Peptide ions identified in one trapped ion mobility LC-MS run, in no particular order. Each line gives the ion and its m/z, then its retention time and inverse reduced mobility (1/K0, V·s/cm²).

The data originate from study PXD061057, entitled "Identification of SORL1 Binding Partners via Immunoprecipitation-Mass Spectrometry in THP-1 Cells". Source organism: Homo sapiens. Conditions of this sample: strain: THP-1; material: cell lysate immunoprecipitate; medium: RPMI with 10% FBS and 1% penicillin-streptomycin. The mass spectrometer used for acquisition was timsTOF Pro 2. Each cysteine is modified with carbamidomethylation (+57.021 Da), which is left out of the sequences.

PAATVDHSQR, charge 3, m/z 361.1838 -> 1/K0 0.708, RT 2.5 min
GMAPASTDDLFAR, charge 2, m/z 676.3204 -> 1/K0 0.945, RT 42.3 min
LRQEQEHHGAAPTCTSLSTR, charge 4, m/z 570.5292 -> 1/K0 0.869, RT 15.4 min
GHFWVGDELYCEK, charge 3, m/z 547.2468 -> 1/K0 0.784, RT 44.5 min
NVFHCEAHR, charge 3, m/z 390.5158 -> 1/K0 0.678, RT 10.5 min
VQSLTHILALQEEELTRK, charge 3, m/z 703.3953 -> 1/K0 0.920, RT 49.9 min
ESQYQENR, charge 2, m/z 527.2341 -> 1/K0 0.808, RT 3.0 min
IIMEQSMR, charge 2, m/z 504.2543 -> 1/K0 0.809, RT 26.3 min
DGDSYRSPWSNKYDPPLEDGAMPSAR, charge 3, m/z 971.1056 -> 1/K0 0.991, RT 46.3 min
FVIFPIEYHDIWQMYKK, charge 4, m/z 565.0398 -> 1/K0 0.814, RT 64.4 min
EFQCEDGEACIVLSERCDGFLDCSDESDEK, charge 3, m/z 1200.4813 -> 1/K0 1.058, RT 53.7 min
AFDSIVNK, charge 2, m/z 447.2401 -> 1/K0 0.768, RT 27.8 min
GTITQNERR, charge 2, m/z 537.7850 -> 1/K0 0.845, RT 1.9 min
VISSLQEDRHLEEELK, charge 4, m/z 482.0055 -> 1/K0 0.814, RT 35.3 min
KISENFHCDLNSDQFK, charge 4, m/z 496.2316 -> 1/K0 0.781, RT 32.1 min
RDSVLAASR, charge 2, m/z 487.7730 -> 1/K0 0.828, RT 12.0 min
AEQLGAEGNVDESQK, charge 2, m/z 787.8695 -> 1/K0 0.991, RT 21.3 min
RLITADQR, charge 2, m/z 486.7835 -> 1/K0 0.822, RT 12.3 min
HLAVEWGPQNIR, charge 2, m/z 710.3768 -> 1/K0 0.978, RT 38.7 min
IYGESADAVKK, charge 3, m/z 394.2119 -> 1/K0 0.712, RT 16.6 min
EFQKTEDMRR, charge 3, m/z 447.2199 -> 1/K0 0.739, RT 12.4 min
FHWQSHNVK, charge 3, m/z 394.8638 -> 1/K0 0.718, RT 14.8 min
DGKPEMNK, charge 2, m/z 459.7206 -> 1/K0 0.781, RT 0.0 min
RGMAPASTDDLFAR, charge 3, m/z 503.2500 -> 1/K0 0.796, RT 35.5 min
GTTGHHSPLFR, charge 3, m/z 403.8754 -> 1/K0 0.742, RT 12.4 min
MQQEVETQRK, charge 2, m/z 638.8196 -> 1/K0 0.904, RT 9.7 min
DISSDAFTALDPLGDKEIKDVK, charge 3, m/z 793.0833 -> 1/K0 0.910, RT 56.9 min
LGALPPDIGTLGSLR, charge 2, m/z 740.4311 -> 1/K0 1.027, RT 58.0 min
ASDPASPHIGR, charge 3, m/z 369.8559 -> 1/K0 0.735, RT 16.0 min
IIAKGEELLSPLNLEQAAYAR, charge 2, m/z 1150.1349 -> 1/K0 1.297, RT 57.2 min
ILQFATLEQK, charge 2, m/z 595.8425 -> 1/K0 0.926, RT 44.4 min
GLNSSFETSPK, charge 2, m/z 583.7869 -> 1/K0 0.907, RT 25.5 min
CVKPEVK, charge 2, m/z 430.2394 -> 1/K0 0.811, RT 3.0 min
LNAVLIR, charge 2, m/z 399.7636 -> 1/K0 0.753, RT 32.1 min
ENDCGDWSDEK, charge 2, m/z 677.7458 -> 1/K0 0.918, RT 19.7 min
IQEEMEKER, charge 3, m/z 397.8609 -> 1/K0 0.737, RT 12.9 min
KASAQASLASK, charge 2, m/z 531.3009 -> 1/K0 0.839, RT 2.8 min
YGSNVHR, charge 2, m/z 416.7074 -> 1/K0 0.735, RT 0.1 min
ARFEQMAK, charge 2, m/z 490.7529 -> 1/K0 0.820, RT 13.2 min
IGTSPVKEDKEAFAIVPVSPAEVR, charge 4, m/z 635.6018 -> 1/K0 0.938, RT 47.7 min
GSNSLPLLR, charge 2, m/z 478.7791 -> 1/K0 0.800, RT 36.9 min
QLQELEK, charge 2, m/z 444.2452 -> 1/K0 0.810, RT 17.7 min
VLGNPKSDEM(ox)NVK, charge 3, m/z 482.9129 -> 1/K0 0.765, RT 15.8 min
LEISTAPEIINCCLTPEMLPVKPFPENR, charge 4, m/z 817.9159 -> 1/K0 1.005, RT 65.2 min
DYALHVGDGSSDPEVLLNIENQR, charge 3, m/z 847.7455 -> 1/K0 0.965, RT 58.2 min
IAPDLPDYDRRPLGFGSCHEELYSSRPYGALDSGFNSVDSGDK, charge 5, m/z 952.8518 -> 1/K0 1.014, RT 53.0 min
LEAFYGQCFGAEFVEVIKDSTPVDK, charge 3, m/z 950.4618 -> 1/K0 1.137, RT 66.6 min
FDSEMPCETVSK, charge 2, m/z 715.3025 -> 1/K0 0.950, RT 31.6 min
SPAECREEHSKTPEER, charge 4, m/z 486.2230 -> 1/K0 0.780, RT 3.0 min
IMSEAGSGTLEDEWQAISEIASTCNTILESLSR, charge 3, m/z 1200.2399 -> 1/K0 1.129, RT 70.7 min
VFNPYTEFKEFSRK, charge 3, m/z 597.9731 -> 1/K0 0.830, RT 46.3 min
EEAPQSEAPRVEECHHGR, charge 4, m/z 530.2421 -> 1/K0 0.801, RT 14.9 min
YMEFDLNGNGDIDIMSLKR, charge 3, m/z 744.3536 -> 1/K0 0.952, RT 59.9 min
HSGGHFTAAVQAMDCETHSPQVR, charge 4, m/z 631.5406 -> 1/K0 0.928, RT 29.7 min